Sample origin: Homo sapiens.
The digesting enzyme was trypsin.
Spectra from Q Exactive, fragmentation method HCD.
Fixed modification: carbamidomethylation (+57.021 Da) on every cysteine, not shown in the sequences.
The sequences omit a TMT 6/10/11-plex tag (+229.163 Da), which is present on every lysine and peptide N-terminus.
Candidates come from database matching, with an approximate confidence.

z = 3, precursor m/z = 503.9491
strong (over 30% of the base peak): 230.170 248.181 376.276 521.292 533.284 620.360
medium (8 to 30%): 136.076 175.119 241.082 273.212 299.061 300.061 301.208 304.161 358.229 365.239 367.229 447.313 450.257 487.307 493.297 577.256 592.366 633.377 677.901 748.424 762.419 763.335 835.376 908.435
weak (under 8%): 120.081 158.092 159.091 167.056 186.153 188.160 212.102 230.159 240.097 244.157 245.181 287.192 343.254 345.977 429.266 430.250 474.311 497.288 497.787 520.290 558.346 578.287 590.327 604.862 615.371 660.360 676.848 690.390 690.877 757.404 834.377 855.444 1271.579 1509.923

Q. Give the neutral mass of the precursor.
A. 1508.825 Da [(m/z − 1.00728) × 3].

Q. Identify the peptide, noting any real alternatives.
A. AGYVQEEQK
Confidence in the match: firm
Next best: none in contention

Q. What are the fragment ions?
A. 376.276 y1; 633.377 y3; 762.419 y4; 301.208 b1; 358.229 b2; 521.292 b3; 620.360 b4; 748.424 b5; 487.307 y2-NH3; 244.157 y2-NH3^2; 615.371 y3-H2O; 273.212 a1; 493.297 a3; 592.366 a4; 136.076 immonium Y; 230.170 cleaved tag

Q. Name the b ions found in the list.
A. b1, b2, b3, b4 and b5.

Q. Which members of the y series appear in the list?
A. y1, y3 and y4.

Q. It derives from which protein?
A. Caprin-2 (CAPRIN2, Q6IMN6), residues 481 to 489.

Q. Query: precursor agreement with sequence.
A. Referenced to the computed m/z of 503.9486, the error is +0.9 ppm.